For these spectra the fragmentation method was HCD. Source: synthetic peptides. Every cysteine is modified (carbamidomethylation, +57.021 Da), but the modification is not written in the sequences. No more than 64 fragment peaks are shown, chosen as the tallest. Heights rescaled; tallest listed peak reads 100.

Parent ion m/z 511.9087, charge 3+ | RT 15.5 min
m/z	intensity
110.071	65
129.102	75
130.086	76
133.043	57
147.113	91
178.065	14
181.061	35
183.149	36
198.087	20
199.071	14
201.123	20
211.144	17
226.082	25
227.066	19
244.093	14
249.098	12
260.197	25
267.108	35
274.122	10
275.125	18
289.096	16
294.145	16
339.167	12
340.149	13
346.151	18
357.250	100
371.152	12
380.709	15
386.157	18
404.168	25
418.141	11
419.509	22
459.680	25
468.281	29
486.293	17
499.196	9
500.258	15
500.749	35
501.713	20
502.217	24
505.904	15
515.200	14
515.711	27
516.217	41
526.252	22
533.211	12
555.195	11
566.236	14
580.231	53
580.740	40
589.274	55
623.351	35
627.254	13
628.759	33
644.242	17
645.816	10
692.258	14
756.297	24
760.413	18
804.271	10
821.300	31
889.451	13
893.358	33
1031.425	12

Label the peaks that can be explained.
Imm-H 110.071, y1-H2O 129.102, y1-NH3 130.086, Imm-C(cam) 133.043, y1 147.113, int PL-CO 183.149, int PL 211.144, b2-H2O 226.082, b2-NH3 227.066, b2 244.093, int EH-H2O 249.098, y2 260.197, int EH 267.108, int LC 274.122, int HH 275.125, int CQ 289.096, b3-H2O 339.167, b3-NH3 340.149, y3 357.250, y6^2 380.709, int EHH-H2O 386.157, int EHH 404.168, int CQE 418.141, y4-H2O 468.281, y4 486.293, b4-H2O 499.196, y8-H2O^2 500.258, y8-NH3^2 500.749, precursor-H2O^3 505.904, b8-H2O^2 515.711, int EHHE 533.211, int CQEH 555.195, b9-H2O^2 580.231, y9^2 589.274, y5 623.351, b5-H2O 627.254, b10-H2O^2 628.759, y10^2 645.816, b6-H2O 756.297, y6 760.413, y7 889.451, b7-H2O 893.358

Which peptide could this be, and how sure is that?
QDLCQEHHEPLK
Probability: 0.99

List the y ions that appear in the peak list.
y1, y2, y3, y4, y5, y6, y7, y9 and y10.